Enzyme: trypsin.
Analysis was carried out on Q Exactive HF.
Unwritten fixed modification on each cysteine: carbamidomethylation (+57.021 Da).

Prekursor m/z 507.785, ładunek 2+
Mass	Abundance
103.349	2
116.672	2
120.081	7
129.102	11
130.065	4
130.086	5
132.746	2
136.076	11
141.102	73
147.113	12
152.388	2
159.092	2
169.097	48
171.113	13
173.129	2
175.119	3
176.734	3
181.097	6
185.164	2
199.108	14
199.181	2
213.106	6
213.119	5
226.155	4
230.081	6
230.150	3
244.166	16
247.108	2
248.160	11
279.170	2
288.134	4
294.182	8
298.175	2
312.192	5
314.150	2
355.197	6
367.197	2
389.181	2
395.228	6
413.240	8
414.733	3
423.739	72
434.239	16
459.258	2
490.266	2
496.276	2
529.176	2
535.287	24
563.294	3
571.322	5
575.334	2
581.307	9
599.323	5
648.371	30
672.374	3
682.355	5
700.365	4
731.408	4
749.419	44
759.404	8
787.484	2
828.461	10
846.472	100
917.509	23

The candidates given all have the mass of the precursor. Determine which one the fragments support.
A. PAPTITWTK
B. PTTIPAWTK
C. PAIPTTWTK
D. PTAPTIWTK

Option A: PAPTITWTK.

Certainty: 99%
Assigned peaks:
  846.472 y7
  141.102 a2
  423.739 y7^2
  169.097 b2
  749.419 y6
  648.371 y5
  535.287 y4
  917.509 y8
  434.239 y3
  199.108 int. PT
  171.113 int. PT-CO
  147.113 y1
  129.102 y1-H2O
  248.160 y2
  828.461 y7-H2O
  413.240 int. PTIT
  294.182 int. PTI-H2O
  181.097 int. PT-H2O
  130.086 y1-NH3
  312.192 int. PTI
  731.408 y6-H2O
  700.365 int. PTITWT
  288.134 int. TW
  414.733 y7-H2O^2
  230.150 y2-H2O
  159.092 imm W
  389.181 int. TWT
  367.197 b4
  459.258 y8^2